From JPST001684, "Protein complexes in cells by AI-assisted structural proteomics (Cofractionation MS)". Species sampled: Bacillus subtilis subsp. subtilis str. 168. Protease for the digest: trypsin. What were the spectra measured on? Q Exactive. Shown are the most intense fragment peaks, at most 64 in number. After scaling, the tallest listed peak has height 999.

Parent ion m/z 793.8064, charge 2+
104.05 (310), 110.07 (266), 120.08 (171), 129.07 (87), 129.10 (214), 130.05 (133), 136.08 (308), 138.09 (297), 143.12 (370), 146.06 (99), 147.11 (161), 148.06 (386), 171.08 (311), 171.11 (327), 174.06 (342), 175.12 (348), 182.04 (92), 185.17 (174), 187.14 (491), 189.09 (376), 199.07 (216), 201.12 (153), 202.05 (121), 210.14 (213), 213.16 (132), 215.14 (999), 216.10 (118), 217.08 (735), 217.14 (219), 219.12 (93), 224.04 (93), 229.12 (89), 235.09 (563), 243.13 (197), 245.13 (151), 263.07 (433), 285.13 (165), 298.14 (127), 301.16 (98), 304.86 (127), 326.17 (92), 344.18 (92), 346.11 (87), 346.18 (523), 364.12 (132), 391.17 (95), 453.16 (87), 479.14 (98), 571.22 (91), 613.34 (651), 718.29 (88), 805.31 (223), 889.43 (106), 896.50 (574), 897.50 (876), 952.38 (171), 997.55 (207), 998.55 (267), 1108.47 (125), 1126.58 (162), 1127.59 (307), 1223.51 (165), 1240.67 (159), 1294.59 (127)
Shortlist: {"TDM[Oxidation]DGVFHTNW[Dioxidation]SE": "probable, 90%"}
Mods: oxidation on M3 and dioxidation on W11
Molecular formula: C66H91N17O27S
Error: -0.5 ppm
Intensity explained: 27%
Bonds covered: 8 of 12
Source protein: 6-phosphogluconate dehydrogenase, NAD(+)-dependent, decarboxylating (gntZ, P12013)
Position in protein: 456-468
Stretches of unproven order: T1-D2, G5-V6, H8-N10
Assignments: 148.06 (y1), 235.09 (y2), 453.16 (y3), 805.31 (y6), 952.38 (y7), 1108.47 (y9), 1223.51 (y10), 217.08 (b2), 364.12 (b3), 479.14 (b4), 130.05 (y1-H2O), 199.07 (b2-H2O), 346.11 (b3-H2O), 189.09 (a2), 571.22 (int(HTNW[Dioxidation])), 104.05 (immonium M), 110.07 (immonium H), 120.08 (immonium F)